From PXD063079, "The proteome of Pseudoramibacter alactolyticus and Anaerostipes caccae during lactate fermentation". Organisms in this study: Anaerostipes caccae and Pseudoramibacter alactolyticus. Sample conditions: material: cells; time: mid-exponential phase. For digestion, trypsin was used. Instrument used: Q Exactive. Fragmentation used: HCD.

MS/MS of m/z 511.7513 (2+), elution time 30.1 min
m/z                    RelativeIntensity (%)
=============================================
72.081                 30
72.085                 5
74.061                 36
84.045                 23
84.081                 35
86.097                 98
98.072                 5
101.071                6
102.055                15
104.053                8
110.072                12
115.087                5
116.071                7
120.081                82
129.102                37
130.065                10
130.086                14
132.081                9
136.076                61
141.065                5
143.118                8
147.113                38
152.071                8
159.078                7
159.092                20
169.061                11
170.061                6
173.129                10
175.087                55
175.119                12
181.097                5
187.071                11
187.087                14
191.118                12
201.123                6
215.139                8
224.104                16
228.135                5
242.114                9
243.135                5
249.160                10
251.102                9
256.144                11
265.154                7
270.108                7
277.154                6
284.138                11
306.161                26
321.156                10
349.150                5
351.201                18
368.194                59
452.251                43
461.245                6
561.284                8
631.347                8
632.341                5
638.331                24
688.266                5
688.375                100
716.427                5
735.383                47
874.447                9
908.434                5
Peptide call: EGTPWTGFK, firm, 99%
Modified residues: none; Chemical formula: C48H67N11O14; Monoisotopic mass: 1021.4869 Da; Error: +1.1 ppm; Matched intensity: 44%; Backbone bonds with an ion: 6 of 8; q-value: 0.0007; Precursor neutral mass: 1021.488 Da; Residues whose order the peaks leave open: E1-G2, G7-F8
Labelled peaks: imm F 120.081, y6++ 368.194, y6 735.383, y4 452.251, y1 147.113, y1-H2O 129.102, imm T 74.061, imm K-NH3 84.081, y5 638.331, imm E-H2O 84.045, imm W 159.092, y3 351.201, a1 102.055, y1-NH3 130.086, b2 187.071, b2-H2O 169.061, b3-H2O 270.108, a2 159.078, y2-NH3 277.154